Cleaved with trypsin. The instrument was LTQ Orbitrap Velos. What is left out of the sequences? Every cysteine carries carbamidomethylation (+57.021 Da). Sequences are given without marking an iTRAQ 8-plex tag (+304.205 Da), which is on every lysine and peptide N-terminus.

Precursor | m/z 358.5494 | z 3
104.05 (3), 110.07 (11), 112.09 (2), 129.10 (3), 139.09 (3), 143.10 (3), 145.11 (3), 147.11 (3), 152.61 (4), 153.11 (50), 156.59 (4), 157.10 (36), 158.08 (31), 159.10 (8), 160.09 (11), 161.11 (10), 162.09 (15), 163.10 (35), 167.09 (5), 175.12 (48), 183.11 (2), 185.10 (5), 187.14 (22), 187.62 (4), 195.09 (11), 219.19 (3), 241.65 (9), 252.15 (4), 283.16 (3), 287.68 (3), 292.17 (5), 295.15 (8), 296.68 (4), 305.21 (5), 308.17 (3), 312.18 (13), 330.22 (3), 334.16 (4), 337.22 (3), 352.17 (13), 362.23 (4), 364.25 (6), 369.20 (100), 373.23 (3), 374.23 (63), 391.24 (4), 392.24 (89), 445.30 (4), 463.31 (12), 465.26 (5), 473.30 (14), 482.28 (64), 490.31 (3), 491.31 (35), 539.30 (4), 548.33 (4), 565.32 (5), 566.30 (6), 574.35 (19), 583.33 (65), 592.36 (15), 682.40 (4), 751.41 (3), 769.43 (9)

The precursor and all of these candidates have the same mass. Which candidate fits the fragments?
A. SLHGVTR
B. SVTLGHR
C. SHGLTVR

Choose B, SVTLGHR.

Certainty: very high
Fragment assignments: [(175.12, "y1"), (312.18, "y2"), (156.59, "y2++"), (369.20, "y3"), (185.10, "y3++"), (482.28, "y4"), (241.65, "y4++"), (583.33, "y5"), (292.17, "y5++"), (682.40, "y6"), (392.24, "b1"), (491.31, "b2"), (592.36, "b3"), (295.15, "y2-NH3"), (352.17, "y3-NH3"), (465.26, "y4-NH3"), (565.32, "y5-H2O"), (566.30, "y5-NH3"), (283.16, "y5-H2O++"), (473.30, "b2-H2O"), (574.35, "b3-H2O"), (364.25, "a1"), (463.31, "a2"), (167.09, "int(GH-CO)"), (195.09, "int(GH)"), (308.17, "int(LGH)"), (110.07, "imm. H"), (112.09, "imm. R-NH3")]